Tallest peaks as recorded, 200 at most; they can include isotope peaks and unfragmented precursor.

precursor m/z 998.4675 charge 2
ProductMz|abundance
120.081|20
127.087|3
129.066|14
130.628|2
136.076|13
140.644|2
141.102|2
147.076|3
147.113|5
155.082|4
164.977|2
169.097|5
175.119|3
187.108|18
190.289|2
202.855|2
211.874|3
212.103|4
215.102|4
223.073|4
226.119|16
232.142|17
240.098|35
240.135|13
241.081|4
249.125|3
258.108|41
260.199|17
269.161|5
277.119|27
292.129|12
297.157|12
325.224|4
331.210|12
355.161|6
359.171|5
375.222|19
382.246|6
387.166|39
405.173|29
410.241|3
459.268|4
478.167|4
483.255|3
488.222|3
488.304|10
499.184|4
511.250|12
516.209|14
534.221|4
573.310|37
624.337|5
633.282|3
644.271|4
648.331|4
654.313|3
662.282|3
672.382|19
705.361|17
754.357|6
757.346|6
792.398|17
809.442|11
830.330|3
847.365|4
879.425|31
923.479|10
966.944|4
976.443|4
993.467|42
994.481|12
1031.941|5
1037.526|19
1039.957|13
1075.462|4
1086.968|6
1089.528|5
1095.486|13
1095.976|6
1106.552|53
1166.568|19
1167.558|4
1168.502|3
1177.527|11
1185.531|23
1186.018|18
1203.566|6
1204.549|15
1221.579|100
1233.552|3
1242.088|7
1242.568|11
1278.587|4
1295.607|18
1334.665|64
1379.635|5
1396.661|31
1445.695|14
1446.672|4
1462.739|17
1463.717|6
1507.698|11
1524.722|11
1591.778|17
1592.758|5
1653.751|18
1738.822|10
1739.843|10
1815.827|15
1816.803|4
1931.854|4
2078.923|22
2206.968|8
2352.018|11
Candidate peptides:
  EQFEQLDLNSSGC(cam)IDLK: near certain, 99%
Mods: carbamidomethylation on C13 | Monoisotopic mass: 1994.9255 Da | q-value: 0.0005 | Protein match: Plastin-3 (LOC113498282, A0A7E5W093) | Position in protein: 17-33
Fragment ions: 120.081 [Imm-F] | 147.113 [y1+] | 240.098 [b2-H2O+] | 241.081 [b2-NH3+] | 249.125 [int FE-CO] | 258.108 [b2+] | 260.199 [y2+] | 277.119 [int FE] | 375.222 [y3+] | 387.166 [b3-H2O+] | 405.173 [b3+] | 488.304 [y4+] | 516.209 [b4-H2O+] | 534.221 [b4+] | 644.271 [b5-H2O+] | 648.331 [y5+] | 662.282 [b5+] | 705.361 [y6+] | 757.346 [b6-H2O+] | 792.398 [y7+] | 879.425 [y8+] | 976.443 [y9-NH3+] | 993.467 [y9+] | 1089.528 [y10-NH3+] | 1106.552 [y10+] | 1203.566 [y11-H2O+] | 1204.549 [b10+] | 1221.579 [y11+] | 1334.665 [y12+] | 1445.695 [y13-NH3+] | 1462.739 [y13+] | 1591.778 [y14+] | 1738.822 [y15+]

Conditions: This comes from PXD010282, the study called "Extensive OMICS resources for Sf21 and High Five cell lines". Organisms in this study: Spodoptera frugiperda and Trichoplusia ni. Experimental condition: strain: High Five; material: cells; extract: tryptic peptides, high pH reversed-phase prefractionated; method: MaxQuant Andromeda peak list, HCD FTMS. The digest was prepared with trypsin. Fragments with a clear isotope pattern were recalculated as singly charged ions.